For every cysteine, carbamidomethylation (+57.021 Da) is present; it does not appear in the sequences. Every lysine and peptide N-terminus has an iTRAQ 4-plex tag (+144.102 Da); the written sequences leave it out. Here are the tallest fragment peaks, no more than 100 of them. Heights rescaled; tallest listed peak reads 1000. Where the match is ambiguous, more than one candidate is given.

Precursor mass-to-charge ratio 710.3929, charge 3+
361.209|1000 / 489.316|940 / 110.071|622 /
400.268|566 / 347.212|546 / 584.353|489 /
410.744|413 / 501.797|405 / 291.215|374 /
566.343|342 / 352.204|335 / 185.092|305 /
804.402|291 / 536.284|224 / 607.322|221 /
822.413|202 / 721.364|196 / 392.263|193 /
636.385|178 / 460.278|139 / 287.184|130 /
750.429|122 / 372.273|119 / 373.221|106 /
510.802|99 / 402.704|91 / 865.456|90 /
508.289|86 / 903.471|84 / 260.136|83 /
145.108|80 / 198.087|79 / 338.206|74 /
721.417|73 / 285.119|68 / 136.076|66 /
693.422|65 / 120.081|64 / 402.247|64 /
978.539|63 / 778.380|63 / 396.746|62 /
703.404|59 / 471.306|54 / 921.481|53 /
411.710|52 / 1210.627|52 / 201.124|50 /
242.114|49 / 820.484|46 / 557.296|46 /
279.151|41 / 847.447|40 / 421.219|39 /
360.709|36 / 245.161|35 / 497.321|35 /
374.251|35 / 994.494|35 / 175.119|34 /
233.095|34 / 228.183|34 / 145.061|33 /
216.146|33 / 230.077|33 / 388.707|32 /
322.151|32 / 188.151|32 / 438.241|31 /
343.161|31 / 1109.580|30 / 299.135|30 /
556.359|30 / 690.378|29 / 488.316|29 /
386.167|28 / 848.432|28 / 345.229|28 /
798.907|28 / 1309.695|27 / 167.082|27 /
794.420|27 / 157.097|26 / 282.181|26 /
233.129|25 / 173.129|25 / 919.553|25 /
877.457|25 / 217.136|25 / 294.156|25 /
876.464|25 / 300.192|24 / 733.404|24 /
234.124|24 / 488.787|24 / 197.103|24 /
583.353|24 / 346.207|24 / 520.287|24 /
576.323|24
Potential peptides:
1) AALPSHVVTMLDNFPTK, firm, 99%
Modified residues: only the fixed ones | Chemical formula: C91[13C]6H157N23[15N]2O26S | Precursor mass error: -1.2 ppm | Species: Mus musculus | Measured neutral mass: 2128.157 Da | Order not shown by the fragments: none
Matched peaks: 110.071 is immonium H; 120.081 is immonium F; 145.108 is tag ion; 157.097 is internal PS-CO; 167.082 is internal PS-H2O; 173.129 is internal VT-CO; 185.092 is internal PS; 188.151 is a1; 201.124 is internal VT; 216.146 is b1; 230.077 is internal DN; 233.095 is internal TM; 245.161 is y3++; 282.181 is internal ALP; 287.184 is b2; 291.215 is y1; 300.192 is internal VVT; 322.151 is internal PSH; 343.161 is internal LDN; 352.204 is b6-H2O++; 361.209 is b6++; 372.273 is a3; 374.251 is y2-H2O; 392.263 is y2; 400.268 is b3; 410.744 is b7++; 421.219 is internal PSHV; 460.278 is b8++; 471.306 is y3-H2O; 489.316 is y3; 497.321 is b4; 501.797 is b9-H2O++; 510.802 is b9++; 520.287 is internal PSHVV; 556.359 is a5; 566.343 is b5-H2O; 576.323 is b10++; 584.353 is b5; 636.385 is y4; 690.378 is b12++; 693.422 is a6; 703.404 is b6-H2O; 721.417 is b6; 733.404 is y5-NH3; 750.429 is y5; 820.484 is b7; 847.447 is y6-H2O; 848.432 is y6-NH3; 865.456 is y6; 919.553 is b8; 978.539 is y7; 1109.580 is y8; 1210.627 is y9; 1309.695 is y10

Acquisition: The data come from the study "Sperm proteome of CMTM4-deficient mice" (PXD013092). The sample was obtained from Mus musculus. Cleavage enzyme: trypsin. The measurements were made on Q Exactive.